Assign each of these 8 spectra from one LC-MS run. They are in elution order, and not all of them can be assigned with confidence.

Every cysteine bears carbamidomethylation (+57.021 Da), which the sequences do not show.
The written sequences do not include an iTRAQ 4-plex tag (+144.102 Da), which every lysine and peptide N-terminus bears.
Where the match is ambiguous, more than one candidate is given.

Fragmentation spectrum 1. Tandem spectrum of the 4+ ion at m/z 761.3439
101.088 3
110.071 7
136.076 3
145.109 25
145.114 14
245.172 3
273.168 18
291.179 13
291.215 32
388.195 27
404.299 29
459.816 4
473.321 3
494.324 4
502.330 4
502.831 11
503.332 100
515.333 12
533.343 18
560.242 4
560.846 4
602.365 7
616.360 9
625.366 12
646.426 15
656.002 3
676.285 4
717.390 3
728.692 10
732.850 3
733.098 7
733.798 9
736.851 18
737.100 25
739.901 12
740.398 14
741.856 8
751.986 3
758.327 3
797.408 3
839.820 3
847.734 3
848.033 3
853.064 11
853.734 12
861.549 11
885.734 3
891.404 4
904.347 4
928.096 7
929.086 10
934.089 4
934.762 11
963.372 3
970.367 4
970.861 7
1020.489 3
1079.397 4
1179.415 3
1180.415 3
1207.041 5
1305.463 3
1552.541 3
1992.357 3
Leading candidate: QN[Deamidated]GS[Phospho]NDSDRYSDNDEDSKIELK 85%
Protein's organism: Mus musculus | Neutral mass: 3041.346 Da
Marked peaks:
101.088 3 unassigned
110.071 7 unassigned
136.076 3 imm. Y
145.109 25 intact tag
145.114 14 unassigned
245.172 3 a1
273.168 18 b1
291.179 13 unassigned
291.215 32 y1
388.195 27 b2
404.299 29 y2
459.816 4 y5(2+)
473.321 3 int(SKI)
494.324 4 y6-H2O(2+)
502.330 4 unassigned
502.831 11 unassigned
503.332 100 y6(2+)
515.333 12 y3-H2O
533.343 18 y3
560.242 4 unassigned
560.846 4 y7(2+)
602.365 7 int(SKIE)
616.360 9 y8-H2O(2+)
625.366 12 y8(2+)
646.426 15 y4
656.002 3 unassigned
676.285 4 b11-H3PO4(2+)
717.390 3 unassigned
728.692 10 unassigned
732.850 3 unassigned
733.098 7 unassigned
733.798 9 b12-H3PO4(2+)
736.851 18 p-H3PO4(4+)
737.100 25 p-H3PO4(4+) M+1
739.901 12 y10(2+)
740.398 14 y10(2+) M+1
741.856 8 unassigned
751.986 3 unassigned
758.327 3 unassigned
797.408 3 y11(2+)
839.820 3 unassigned
847.734 3 unassigned
848.033 3 unassigned
853.064 11 unassigned
853.734 12 unassigned
861.549 11 unassigned
885.734 3 y20(3+)
891.404 4 unassigned
904.347 4 unassigned
928.096 7 unassigned
929.086 10 unassigned
934.089 4 unassigned
934.762 11 unassigned
963.372 3 unassigned
970.367 4 b16-H3PO4(2+)
970.861 7 b16-H3PO4(2+) M+1
1020.489 3 unassigned
1079.397 4 unassigned
1179.415 3 unassigned
1180.415 3 unassigned
1207.041 5 unassigned
1305.463 3 unassigned
1552.541 3 unassigned
1992.357 3 unassigned

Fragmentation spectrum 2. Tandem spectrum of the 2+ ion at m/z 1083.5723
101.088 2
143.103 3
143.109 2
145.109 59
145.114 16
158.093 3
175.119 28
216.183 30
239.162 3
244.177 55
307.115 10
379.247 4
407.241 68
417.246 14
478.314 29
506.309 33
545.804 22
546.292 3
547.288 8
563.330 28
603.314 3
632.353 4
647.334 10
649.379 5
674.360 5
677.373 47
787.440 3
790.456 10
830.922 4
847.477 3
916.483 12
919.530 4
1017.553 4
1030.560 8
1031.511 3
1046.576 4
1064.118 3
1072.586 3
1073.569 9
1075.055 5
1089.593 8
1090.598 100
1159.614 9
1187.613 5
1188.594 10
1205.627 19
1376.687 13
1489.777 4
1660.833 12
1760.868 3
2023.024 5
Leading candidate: VYVGNLGNN[Deamidated]GNKTELER 99%
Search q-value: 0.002 | Protein's organism: Mus musculus | Neutral mass: 2165.130 Da
Marked peaks:
101.088 2 unassigned
143.103 3 unassigned
143.109 2 unassigned
145.109 59 intact tag
145.114 16 unassigned
158.093 3 y1-NH3
175.119 28 y1
216.183 30 a1
239.162 3 unassigned
244.177 55 b1
307.115 10 unassigned
379.247 4 a2
407.241 68 b2
417.246 14 y3
478.314 29 a3
506.309 33 b3
545.804 22 y8(2+)
546.292 3 y4
547.288 8 unassigned
563.330 28 b4
603.314 3 y9(2+)
632.353 4 unassigned
647.334 10 y5
649.379 5 a5
674.360 5 unassigned
677.373 47 b5
787.440 3 unassigned
790.456 10 b6
830.922 4 y14(2+)
847.477 3 b7
916.483 12 unassigned
919.530 4 y6
1017.553 4 unassigned
1030.560 8 unassigned
1031.511 3 unassigned
1046.576 4 unassigned
1064.118 3 unassigned
1072.586 3 y8-H2O
1073.569 9 y8-NH3
1075.055 5 p-NH3(2+)
1089.593 8 unassigned
1090.598 100 y8
1159.614 9 unassigned
1187.613 5 y9-H2O
1188.594 10 y9-NH3
1205.627 19 y9
1376.687 13 y11
1489.777 4 y12
1660.833 12 y14
1760.868 3 unassigned
2023.024 5 unassigned

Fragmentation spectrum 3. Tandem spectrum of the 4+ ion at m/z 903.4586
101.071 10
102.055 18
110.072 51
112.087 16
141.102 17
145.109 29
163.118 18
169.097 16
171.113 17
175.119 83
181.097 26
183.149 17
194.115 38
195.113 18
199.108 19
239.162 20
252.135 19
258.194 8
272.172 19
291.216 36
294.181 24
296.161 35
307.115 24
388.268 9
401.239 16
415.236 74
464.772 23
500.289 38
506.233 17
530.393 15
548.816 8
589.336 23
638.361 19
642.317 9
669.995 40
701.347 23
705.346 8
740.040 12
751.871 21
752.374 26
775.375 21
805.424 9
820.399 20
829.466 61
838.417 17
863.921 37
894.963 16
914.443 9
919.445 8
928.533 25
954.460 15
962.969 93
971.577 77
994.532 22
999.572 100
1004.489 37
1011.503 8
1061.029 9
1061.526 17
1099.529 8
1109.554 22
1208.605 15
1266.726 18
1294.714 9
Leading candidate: LRGTQEVAPPTPLT[Phospho]PTSHTANTSPRPVSGMER with an M+1 precursor 95%
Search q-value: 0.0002 | Protein's organism: Mus musculus | Neutral mass: 3609.805 Da (M+1 peak)
Marked peaks:
101.071 10 imm. Q
102.055 18 imm. E
110.072 51 imm. H
112.087 16 imm. R-NH3
141.102 17 int(AP-CO)
145.109 29 intact tag
163.118 18 unassigned
169.097 16 int(AP)
171.113 17 int(VA)
175.119 83 y1
181.097 26 int(PT-H2O)
183.149 17 unassigned
194.115 38 unassigned
195.113 18 int(PP)
199.108 19 int(PT)
239.162 20 unassigned
252.135 19 unassigned
258.194 8 b1
272.172 19 unassigned
291.216 36 unassigned
294.181 24 unassigned
296.161 35 int(PPT)
307.115 24 unassigned
388.268 9 unassigned
401.239 16 unassigned
415.236 74 b6(2+)
464.772 23 b7(2+)
500.289 38 b8(2+)
506.233 17 unassigned
530.393 15 unassigned
548.816 8 b9(2+)
589.336 23 unassigned
638.361 19 unassigned
642.317 9 y18(3+)
669.995 40 unassigned
701.347 23 y13(2+)
705.346 8 unassigned
740.040 12 unassigned
751.871 21 y14(2+)
752.374 26 y14(2+) M+1
775.375 21 y7
805.424 9 unassigned
820.399 20 y15(2+)
829.466 61 b6
838.417 17 unassigned
863.921 37 y16(2+)
894.963 16 unassigned
914.443 9 y17(2+)
919.445 8 unassigned
928.533 25 b7
954.460 15 y18-NH3(2+)
962.969 93 y18(2+)
971.577 77 a8
994.532 22 unassigned
999.572 100 b8
1004.489 37 y19-H3PO4(2+)
1011.503 8 y9-NH3
1061.029 9 y20-H3PO4(2+)
1061.526 17 y20-H3PO4(2+) M+1
1099.529 8 unassigned
1109.554 22 y21-H3PO4(2+)
1208.605 15 y23-H3PO4(2+)
1266.726 18 a11
1294.714 9 b11

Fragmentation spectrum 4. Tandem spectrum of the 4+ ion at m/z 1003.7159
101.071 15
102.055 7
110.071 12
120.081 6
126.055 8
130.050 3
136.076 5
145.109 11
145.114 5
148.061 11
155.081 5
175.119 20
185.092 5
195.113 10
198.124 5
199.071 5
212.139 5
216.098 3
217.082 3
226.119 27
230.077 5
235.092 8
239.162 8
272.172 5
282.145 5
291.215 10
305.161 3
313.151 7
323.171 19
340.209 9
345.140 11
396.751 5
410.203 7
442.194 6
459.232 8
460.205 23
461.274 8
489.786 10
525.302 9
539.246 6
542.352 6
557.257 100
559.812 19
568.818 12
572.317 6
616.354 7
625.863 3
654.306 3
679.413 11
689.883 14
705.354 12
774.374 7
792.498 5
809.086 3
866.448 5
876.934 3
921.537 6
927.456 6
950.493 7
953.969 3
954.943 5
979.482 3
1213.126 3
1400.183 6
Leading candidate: RQLHIEGASLELSDDDTESKTS[Phospho]DVNDTQPPQSE with an M+2 precursor 20%; RQLHIEGASLELSDDDTES[Phospho]KTSDVNDTQPPQSE with an M+2 precursor 15%; RQLHIEGASLELS[Phospho]DDDTESKTSDVNDTQPPQSE with an M+2 precursor 15%; RQLHIEGASLELSDDDTESKT[Phospho]SDVNDTQPPQSE with an M+2 precursor 10%
Neutral mass: 4010.834 Da (M+2 peak)
Marked peaks, taking the likeliest candidate:
101.071 15 imm. Q
102.055 7 imm. E
110.071 12 imm. H
120.081 6 unassigned
126.055 8 unassigned
130.050 3 y1-H2O
136.076 5 unassigned
145.109 11 intact tag
145.114 5 unassigned
148.061 11 y1
155.081 5 unassigned
175.119 20 unassigned
185.092 5 unassigned
195.113 10 int(PP)
198.124 5 int(QP-CO)
199.071 5 unassigned
212.139 5 unassigned
216.098 3 int(QS)
217.082 3 y2-H2O
226.119 27 int(QP)
230.077 5 int(ND)
235.092 8 y2
239.162 8 unassigned
272.172 5 unassigned
282.145 5 unassigned
291.215 10 unassigned
305.161 3 unassigned
313.151 7 int(PQS)
323.171 19 int(QPP)
340.209 9 b4(2+)
345.140 11 y3-H2O
396.751 5 b5(2+)
410.203 7 int(PPQS)
442.194 6 y4-H2O
459.232 8 unassigned
460.205 23 y4
461.274 8 b6(2+)
489.786 10 b7(2+)
525.302 9 b8(2+)
539.246 6 y5-H2O
542.352 6 b3
557.257 100 y5
559.812 19 b9-H2O(2+)
568.818 12 b9(2+)
572.317 6 unassigned
616.354 7 b10-H2O(2+)
625.863 3 unassigned
654.306 3 unassigned
679.413 11 b4
689.883 14 b11(2+)
705.354 12 unassigned
774.374 7 unassigned
792.498 5 b5
809.086 3 unassigned
866.448 5 unassigned
876.934 3 unassigned
921.537 6 b6
927.456 6 unassigned
950.493 7 unassigned
953.969 3 b16-NH3(2+)
954.943 5 unassigned
979.482 3 unassigned
1213.126 3 unassigned
1400.183 6 unassigned

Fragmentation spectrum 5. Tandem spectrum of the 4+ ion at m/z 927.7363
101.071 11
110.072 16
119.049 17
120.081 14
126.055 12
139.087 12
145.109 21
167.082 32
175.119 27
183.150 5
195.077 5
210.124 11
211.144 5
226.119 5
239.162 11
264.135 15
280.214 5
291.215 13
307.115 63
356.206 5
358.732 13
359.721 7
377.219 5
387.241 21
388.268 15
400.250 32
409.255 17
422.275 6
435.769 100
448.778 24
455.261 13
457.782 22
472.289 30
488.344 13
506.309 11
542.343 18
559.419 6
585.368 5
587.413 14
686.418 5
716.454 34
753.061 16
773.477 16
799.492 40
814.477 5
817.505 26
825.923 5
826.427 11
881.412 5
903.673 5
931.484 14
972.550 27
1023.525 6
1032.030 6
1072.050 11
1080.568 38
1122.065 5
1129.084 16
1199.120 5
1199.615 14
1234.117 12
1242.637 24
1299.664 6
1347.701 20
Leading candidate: AKVETPPLSAS[Phospho]PPQQRPPGPGTGDSAQTLPSLR with an M+2 precursor 90%; AKVETPPLS[Phospho]ASPPQQRPPGPGTGDSAQTLPSLR with an M+2 precursor 10%
Protein's organism: Mus musculus | Neutral mass: 3706.916 Da (M+2 peak)
Marked peaks, taking the likeliest candidate:
101.071 11 imm. Q
110.072 16 unassigned
119.049 17 unassigned
120.081 14 unassigned
126.055 12 unassigned
139.087 12 unassigned
145.109 21 intact tag
167.082 32 unassigned
175.119 27 y1
183.150 5 int(PL-CO)
195.077 5 unassigned
210.124 11 unassigned
211.144 5 int(PL)
226.119 5 int(PQ)
239.162 11 unassigned
264.135 15 unassigned
280.214 5 unassigned
291.215 13 unassigned
307.115 63 unassigned
356.206 5 unassigned
358.732 13 b4(2+)
359.721 7 unassigned
377.219 5 unassigned
387.241 21 unassigned
388.268 15 unassigned
400.250 32 b5-H2O(2+)
409.255 17 b5(2+)
422.275 6 unassigned
435.769 100 unassigned
448.778 24 b6-H2O(2+)
455.261 13 y4-NH3
457.782 22 b6(2+)
472.289 30 y4
488.344 13 b2
506.309 11 b7(2+)
542.343 18 unassigned
559.419 6 a3
585.368 5 y5
587.413 14 b3
686.418 5 y6
716.454 34 b4
753.061 16 y22(3+)
773.477 16 unassigned
799.492 40 b5-H2O
814.477 5 y7
817.505 26 b5
825.923 5 y17(2+)
826.427 11 y17(2+) M+1
881.412 5 unassigned
903.673 5 unassigned
931.484 14 unassigned
972.550 27 y9
1023.525 6 y20-NH3(2+)
1032.030 6 y20(2+)
1072.050 11 y21-NH3(2+)
1080.568 38 y21(2+)
1122.065 5 unassigned
1129.084 16 y22(2+)
1199.120 5 y24-H3PO4(2+)
1199.615 14 y24-H3PO4(2+) M+1
1234.117 12 unassigned
1242.637 24 y25-H3PO4(2+)
1299.664 6 unassigned
1347.701 20 y27-H3PO4(2+)

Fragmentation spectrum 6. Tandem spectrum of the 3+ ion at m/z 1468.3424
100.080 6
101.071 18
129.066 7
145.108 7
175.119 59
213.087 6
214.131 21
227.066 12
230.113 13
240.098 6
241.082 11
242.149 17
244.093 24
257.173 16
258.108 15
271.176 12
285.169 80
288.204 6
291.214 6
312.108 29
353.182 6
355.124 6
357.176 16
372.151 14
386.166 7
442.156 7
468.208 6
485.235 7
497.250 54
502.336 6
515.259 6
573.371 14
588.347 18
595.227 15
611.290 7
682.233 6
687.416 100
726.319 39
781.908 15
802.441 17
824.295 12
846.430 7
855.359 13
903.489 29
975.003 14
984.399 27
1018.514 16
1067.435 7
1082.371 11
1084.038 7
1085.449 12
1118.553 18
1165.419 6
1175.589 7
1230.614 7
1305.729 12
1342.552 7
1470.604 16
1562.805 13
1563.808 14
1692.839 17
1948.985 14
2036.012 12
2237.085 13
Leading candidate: S[Phospho]APDGGDEETQEQLQDQIAESGSIEEEEKTDNATLLR with an M+2 precursor 90%
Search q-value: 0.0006 | Protein's organism: Mus musculus | Neutral mass: 4402.005 Da (M+2 peak)
Marked peaks:
100.080 6 unassigned
101.071 18 imm. Q
129.066 7 unassigned
145.108 7 intact tag
175.119 59 y1
213.087 6 int(PD)
214.131 21 unassigned
227.066 12 unassigned
230.113 13 int(TQ)
240.098 6 int(QE-H2O)
241.082 11 unassigned
242.149 17 int(QL)
244.093 24 int(QD)
257.173 16 unassigned
258.108 15 int(QE)
271.176 12 y2-NH3
285.169 80 b2-H3PO4
288.204 6 y2
291.214 6 unassigned
312.108 29 b1
353.182 6 unassigned
355.124 6 unassigned
357.176 16 int(LQD)
372.151 14 int(QDQ)
386.166 7 int(QEQ)
442.156 7 int(PDGGD)
468.208 6 unassigned
485.235 7 int(QLQD)
497.250 54 b4-H3PO4
502.336 6 y4
515.259 6 unassigned
573.371 14 y5
588.347 18 y9(2+)
595.227 15 b4
611.290 7 b6-H3PO4
682.233 6 unassigned
687.416 100 y6
726.319 39 b7-H3PO4
781.908 15 y12(2+)
802.441 17 y7
824.295 12 b7
846.430 7 y13(2+)
855.359 13 b8-H3PO4
903.489 29 y8
975.003 14 y16(2+)
984.399 27 b9-H3PO4
1018.514 16 y17(2+)
1067.435 7 unassigned
1082.371 11 b9
1084.038 7 unassigned
1085.449 12 b10-H3PO4
1118.553 18 y19(2+)
1165.419 6 b10-H2O
1175.589 7 unassigned
1230.614 7 y21-NH3(2+)
1305.729 12 unassigned
1342.552 7 b12-H3PO4
1470.604 16 b13-H3PO4
1562.805 13 y12
1563.808 14 y12 M+1
1692.839 17 unassigned
1948.985 14 y16
2036.012 12 y17
2237.085 13 unassigned

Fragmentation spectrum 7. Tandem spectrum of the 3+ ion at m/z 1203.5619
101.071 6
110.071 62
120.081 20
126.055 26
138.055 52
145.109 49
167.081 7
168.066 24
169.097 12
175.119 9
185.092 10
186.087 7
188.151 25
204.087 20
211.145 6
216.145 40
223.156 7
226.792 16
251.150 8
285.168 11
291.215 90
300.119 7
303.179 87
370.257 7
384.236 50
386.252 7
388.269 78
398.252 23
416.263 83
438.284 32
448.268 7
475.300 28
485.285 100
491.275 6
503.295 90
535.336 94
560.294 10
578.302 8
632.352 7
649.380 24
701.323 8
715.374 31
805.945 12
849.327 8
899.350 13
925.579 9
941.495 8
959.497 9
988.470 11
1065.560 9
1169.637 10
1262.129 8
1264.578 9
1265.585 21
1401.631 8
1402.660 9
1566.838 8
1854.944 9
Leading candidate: ASLSPDASDFEHITADT[Phospho]PSRPLS[Phospho]ATSNPFK with an M+1 precursor 15%; ASLSPDASDFEHITADT[Phospho]PS[Phospho]RPLSATSNPFK with an M+1 precursor 15%; ASLSPDASDFEHIT[Phospho]ADTPSRPLS[Phospho]ATSNPFK with an M+1 precursor 10%; ASLSPDASDFEHITADTPS[Phospho]RPLS[Phospho]ATSNPFK with an M+1 precursor 10%
Neutral mass: 3607.664 Da (M+1 peak)
Marked peaks, taking the likeliest candidate:
101.071 6 unassigned
110.071 62 imm. H
120.081 20 imm. F
126.055 26 unassigned
138.055 52 unassigned
145.109 49 intact tag
167.081 7 int(SP-H2O)
168.066 24 unassigned
169.097 12 unassigned
175.119 9 unassigned
185.092 10 int(SP)
186.087 7 unassigned
188.151 25 a1
204.087 20 unassigned
211.145 6 int(PL)
216.145 40 b1
223.156 7 int(HI-CO)
226.792 16 unassigned
251.150 8 int(HI)
285.168 11 b2-H2O
291.215 90 y1
300.119 7 int(SPD)
303.179 87 b2
370.257 7 unassigned
384.236 50 unassigned
386.252 7 unassigned
388.269 78 a3
398.252 23 b3-H2O
416.263 83 b3
438.284 32 y2
448.268 7 unassigned
475.300 28 a4
485.285 100 b4-H2O
491.275 6 unassigned
503.295 90 b4
535.336 94 y3
560.294 10 unassigned
578.302 8 unassigned
632.352 7 y4-NH3
649.380 24 y4
701.323 8 b12(2+)
715.374 31 b6
805.945 12 unassigned
849.327 8 unassigned
899.350 13 unassigned
925.579 9 unassigned
941.495 8 unassigned
959.497 9 unassigned
988.470 11 b9
1065.560 9 unassigned
1169.637 10 unassigned
1262.129 8 unassigned
1264.578 9 b11
1265.585 21 b11 M+1
1401.631 8 b12
1402.660 9 unassigned
1566.838 8 unassigned
1854.944 9 unassigned

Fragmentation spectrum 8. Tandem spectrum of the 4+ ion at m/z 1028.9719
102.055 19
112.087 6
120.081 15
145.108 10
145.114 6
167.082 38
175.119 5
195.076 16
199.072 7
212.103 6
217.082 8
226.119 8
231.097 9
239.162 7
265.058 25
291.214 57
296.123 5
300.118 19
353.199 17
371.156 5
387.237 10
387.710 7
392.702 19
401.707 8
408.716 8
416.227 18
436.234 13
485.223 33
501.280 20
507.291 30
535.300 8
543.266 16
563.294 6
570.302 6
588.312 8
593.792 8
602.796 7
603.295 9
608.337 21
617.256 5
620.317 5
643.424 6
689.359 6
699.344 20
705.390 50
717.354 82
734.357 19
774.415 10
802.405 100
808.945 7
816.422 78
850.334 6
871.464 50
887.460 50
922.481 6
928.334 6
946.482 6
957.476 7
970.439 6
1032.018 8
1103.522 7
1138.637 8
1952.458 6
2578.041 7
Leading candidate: ELNSEVASETESTVDSEFSRPQ[Deamidated]FEDLAPS[Phospho]PTSEK with an M+1 precursor 50%; ELNSEVASETESTVDSEFSRPQFEDLAPS[Phospho]PTSEK with an M+2 precursor 40%
Protein's organism: Mus musculus | Neutral mass: 4111.858 Da (M+1 peak)
Marked peaks, taking the likeliest candidate:
102.055 19 imm. E
112.087 6 imm. R-NH3
120.081 15 imm. F
145.108 10 intact tag
145.114 6 unassigned
167.082 38 unassigned
175.119 5 unassigned
195.076 16 unassigned
199.072 7 int(SE-H2O)
212.103 6 unassigned
217.082 8 int(SE)
226.119 8 unassigned
231.097 9 int(ET)
239.162 7 unassigned
265.058 25 int(PS[Phospho])
291.214 57 y1
296.123 5 unassigned
300.118 19 unassigned
353.199 17 y5(2+)
371.156 5 unassigned
387.237 10 b2
387.710 7 y6-H3PO4(2+)
392.702 19 unassigned
401.707 8 unassigned
408.716 8 unassigned
416.227 18 unassigned
436.234 13 y7-H3PO4(2+)
485.223 33 y7(2+)
501.280 20 b3
507.291 30 y3
535.300 8 unassigned
543.266 16 unassigned
563.294 6 unassigned
570.302 6 b4-H2O
588.312 8 b4
593.792 8 unassigned
602.796 7 unassigned
603.295 9 unassigned
608.337 21 y4
617.256 5 unassigned
620.317 5 unassigned
643.424 6 unassigned
689.359 6 a5
699.344 20 b5-H2O
705.390 50 y5
717.354 82 b5
734.357 19 unassigned
774.415 10 y6-H3PO4
802.405 100 unassigned
808.945 7 unassigned
816.422 78 b6
850.334 6 unassigned
871.464 50 y7-H3PO4
887.460 50 b7
922.481 6 unassigned
928.334 6 unassigned
946.482 6 unassigned
957.476 7 unassigned
970.439 6 unassigned
1032.018 8 y17-H3PO4(2+)
1103.522 7 unassigned
1138.637 8 unassigned
1952.458 6 unassigned
2578.041 7 unassigned

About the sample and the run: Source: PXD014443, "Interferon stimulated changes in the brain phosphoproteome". In terms of species, the sample is from Mus musculus. For digestion, trypsin was used. The measurements were made on Q Exactive.